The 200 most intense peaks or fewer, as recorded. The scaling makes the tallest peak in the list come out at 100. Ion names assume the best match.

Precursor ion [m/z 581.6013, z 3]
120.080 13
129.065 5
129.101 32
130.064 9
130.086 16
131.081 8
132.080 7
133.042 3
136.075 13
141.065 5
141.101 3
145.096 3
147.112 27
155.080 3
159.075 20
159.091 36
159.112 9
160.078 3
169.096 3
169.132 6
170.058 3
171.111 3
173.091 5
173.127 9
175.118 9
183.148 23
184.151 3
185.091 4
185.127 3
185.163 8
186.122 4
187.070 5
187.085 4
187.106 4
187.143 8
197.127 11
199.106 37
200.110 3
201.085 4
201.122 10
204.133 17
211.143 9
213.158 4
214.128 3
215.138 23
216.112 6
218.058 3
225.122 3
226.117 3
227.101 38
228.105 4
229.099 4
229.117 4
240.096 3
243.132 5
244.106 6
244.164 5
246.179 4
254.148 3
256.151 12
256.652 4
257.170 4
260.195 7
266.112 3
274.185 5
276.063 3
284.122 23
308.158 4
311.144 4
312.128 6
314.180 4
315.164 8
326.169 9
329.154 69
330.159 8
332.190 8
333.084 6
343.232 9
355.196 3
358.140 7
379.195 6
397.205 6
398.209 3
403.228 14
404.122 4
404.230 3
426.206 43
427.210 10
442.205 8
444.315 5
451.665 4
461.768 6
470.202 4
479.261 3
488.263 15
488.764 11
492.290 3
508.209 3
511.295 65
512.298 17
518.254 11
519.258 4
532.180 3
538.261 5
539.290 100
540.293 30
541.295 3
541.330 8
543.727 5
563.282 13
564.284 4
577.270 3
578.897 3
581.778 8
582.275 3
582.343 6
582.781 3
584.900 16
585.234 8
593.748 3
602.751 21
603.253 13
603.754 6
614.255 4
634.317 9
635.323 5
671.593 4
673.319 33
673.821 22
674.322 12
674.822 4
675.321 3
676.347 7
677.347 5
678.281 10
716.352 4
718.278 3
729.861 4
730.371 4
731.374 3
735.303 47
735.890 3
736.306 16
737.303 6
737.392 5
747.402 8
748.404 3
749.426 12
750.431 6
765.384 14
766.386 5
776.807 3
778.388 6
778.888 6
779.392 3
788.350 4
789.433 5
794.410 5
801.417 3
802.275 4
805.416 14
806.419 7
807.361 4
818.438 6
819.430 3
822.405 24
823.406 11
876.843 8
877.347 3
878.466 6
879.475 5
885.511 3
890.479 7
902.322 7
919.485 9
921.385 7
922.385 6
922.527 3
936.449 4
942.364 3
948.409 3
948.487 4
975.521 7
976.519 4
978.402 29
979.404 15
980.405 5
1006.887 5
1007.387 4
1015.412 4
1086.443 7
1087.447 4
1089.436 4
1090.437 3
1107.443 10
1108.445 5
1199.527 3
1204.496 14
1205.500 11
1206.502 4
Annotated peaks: 147.11 is y1 +K | 204.13 is y2 +G | 332.19 is y3 +Q | 403.23 is y4 +A | 518.25 is y5 +D | 678.28 is y6 +C[Carbamidomethyl] | 735.30 is y7 +G | 921.39 is y8 +W | 978.40 is y9 +G | 1107.44 is y10 +E | 1204.50 is y11 +P | 602.75 is y11^2 | 214.13 is b2 +RG | 329.15 is b3 +D | 426.21 is b4 +P | 539.29 is b5 +I | 765.38 is b7 +PE | 822.41 is b8 +G | 129.10 is y1-H2O | 130.09 is y1-NH3 | 186.12 is y2-H2O | 187.11 is y2-NH3 | 314.18 is y3-H2O | 315.16 is y3-NH3 | 718.28 is y7-NH3 | 1089.44 is y10-H2O | 593.75 is y11-H2O^2 | 311.14 is b3-H2O | 312.13 is b3-NH3 | 398.21 is a4 | 511.30 is a5 | 737.39 is a7 | 794.41 is a8 | 266.11 is internal-PEG-H2O | 284.12 is internal-PEG | 326.17 is internal-DPI | 333.08 is internal-GC[Carbamidomethyl]D | 397.21 is internal-IPEG | 404.12 is internal-GC[Carbamidomethyl]DA | 470.20 is internal-PEGW | 133.04 is imm C(cam) | 159.09 is imm W | 330.16 is b3 M+1 | 404.23 is y4 M+1 | 427.21 is b4 M+1 | 512.30 is a5 M+1 | 519.26 is y5 M+1 | 540.29 is b5 M+1 | 541.30 is b5 M+2 | 603.25 is y11^2 M+1 | 603.75 is y11^2 M+2 | 736.31 is y7 M+1 | 737.30 is y7 M+2 | 766.39 is b7 M+1 | 823.41 is b8 M+1 | 922.39 is y8 M+1 | 979.40 is y9 M+1 | 980.41 is y9 M+2 | 1090.44 is y10-H2O M+1 | 1108.45 is y10 M+1 | 1205.50 is y11 M+1 | 1206.50 is y11 M+2
Peptide: RGDPIPEGWGC[Carbamidomethyl]DAQGK
Estimated confidence: 99%
Next best: n/a
Chemical formula: C73H111N23O25S
Error: -1.2 ppm
Matched intensity: 50%
Backbone bonds with an ion: 14 of 15
Protein: Uncharacterized oxidoreductase YjmC-like (LOC115587339, A0A671UD72)
Order not fixed by the main ion series: R1-G2

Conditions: organism=Sparus aurata. Sample conditions: material: skin mucus; treatment: repeated net-handling. For digestion, trypsin was used. Mass spectrometer: Q Exactive.